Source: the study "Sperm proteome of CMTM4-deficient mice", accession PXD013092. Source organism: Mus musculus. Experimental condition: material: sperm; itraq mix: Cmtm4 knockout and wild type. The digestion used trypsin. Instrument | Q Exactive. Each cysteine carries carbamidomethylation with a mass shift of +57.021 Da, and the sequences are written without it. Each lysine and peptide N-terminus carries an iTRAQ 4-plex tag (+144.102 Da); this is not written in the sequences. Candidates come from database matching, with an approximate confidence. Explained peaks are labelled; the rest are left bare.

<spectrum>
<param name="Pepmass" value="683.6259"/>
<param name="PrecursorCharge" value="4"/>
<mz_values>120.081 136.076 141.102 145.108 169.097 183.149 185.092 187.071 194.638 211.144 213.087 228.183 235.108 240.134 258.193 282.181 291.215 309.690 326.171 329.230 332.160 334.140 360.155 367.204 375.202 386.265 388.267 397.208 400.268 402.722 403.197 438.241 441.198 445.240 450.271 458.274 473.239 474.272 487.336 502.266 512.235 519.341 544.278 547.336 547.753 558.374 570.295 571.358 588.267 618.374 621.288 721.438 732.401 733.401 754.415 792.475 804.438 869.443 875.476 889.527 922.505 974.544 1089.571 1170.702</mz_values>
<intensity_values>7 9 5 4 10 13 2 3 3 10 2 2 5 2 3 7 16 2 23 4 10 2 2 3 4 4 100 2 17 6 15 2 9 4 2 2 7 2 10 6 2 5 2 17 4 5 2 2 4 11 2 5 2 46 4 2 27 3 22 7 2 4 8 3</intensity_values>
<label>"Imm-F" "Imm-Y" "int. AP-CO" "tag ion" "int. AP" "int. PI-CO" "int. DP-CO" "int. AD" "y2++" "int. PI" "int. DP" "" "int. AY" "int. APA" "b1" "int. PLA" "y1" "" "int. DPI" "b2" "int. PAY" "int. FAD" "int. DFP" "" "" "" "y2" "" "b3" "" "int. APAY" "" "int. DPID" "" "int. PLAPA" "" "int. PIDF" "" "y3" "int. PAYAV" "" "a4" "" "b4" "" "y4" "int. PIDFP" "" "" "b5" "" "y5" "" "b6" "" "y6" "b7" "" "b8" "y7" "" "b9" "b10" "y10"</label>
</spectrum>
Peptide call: IAAFADAAVDPIDFPLAPAYAVPK
Probability correct: 99%
PTMs: only the fixed ones | Elemental formula: C125[13C]6H199N27[15N]2O34 | Calculated monoisotopic mass: 2730.4876 Da | Precursor error: -4.8 ppm | Bond coverage: 18 of 23 | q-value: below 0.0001 | Protein: Acetyl-CoA acetyltransferase, mitochondrial (Acat1, Q8QZT1) | Protein positions: 309-332 | Protein's organism: Mus musculus | Measured neutral mass: 2730.474 Da